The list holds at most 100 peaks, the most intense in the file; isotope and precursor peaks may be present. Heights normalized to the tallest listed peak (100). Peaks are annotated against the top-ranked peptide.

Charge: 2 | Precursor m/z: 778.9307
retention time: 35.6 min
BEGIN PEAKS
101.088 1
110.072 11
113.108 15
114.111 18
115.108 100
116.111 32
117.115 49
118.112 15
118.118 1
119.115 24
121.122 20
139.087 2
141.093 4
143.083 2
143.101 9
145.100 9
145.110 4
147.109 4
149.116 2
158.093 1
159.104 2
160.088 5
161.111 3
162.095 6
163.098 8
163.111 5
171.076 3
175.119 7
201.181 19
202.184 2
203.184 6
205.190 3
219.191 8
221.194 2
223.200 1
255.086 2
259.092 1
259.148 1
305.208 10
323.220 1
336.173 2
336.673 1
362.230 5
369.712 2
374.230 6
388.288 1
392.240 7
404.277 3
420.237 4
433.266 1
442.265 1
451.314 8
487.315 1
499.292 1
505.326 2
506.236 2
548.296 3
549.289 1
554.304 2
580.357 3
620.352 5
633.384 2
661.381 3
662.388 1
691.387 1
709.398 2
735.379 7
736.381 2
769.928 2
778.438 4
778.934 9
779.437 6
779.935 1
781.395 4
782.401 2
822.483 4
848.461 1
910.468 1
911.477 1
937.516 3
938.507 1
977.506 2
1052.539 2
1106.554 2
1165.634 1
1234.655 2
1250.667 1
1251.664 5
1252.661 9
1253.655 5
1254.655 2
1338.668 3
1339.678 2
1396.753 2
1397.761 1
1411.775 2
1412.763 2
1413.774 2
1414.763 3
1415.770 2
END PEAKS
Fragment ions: y1 at 451.314; y2 at 580.357; y3 at 709.398; y4 at 822.483; y5 at 937.516; y6 at 1052.539; y7 at 1165.634; b1 at 392.240; b2 at 505.326; b3 at 620.352; b4 at 735.379; b5 at 848.461; b6 at 977.506; b7 at 1106.554; y3-18 at 691.387; b2-18 at 487.315; parent-18(2+) at 769.928; parent(2+) at 778.934; whole tag at 305.208; reporter at 113.108; reporter at 114.111; reporter at 115.108; reporter at 116.111; reporter at 117.115; reporter at 118.112; reporter at 118.118; reporter at 119.115; reporter at 121.122; b4 isotope at 736.381; parent(2+) isotope at 779.437; parent(2+) 2nd isotope at 779.935
Peptide call: [+304.2054]-SIDDLEEK[+304.2054]
Match probability: 99%
Modifications: an iTRAQ 8-plex tag on the N-terminus and an iTRAQ 8-plex tag on K8
Elemental formula: C53[13C]14H113N15[15N]2O24
Calculated monoisotopic mass: 1555.8555 Da
Bond coverage: 7 of 7
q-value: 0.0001
Observed mass: 1555.847 Da
Residues the ladder does not order: none

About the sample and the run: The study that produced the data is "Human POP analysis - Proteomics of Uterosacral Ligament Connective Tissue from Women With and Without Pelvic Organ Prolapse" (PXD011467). The sample analysed here came from Homo sapiens. Recorded for this sample: material: uterosacral ligament connective tissue. For digestion, trypsin was used. The peptides were measured on Q Exactive.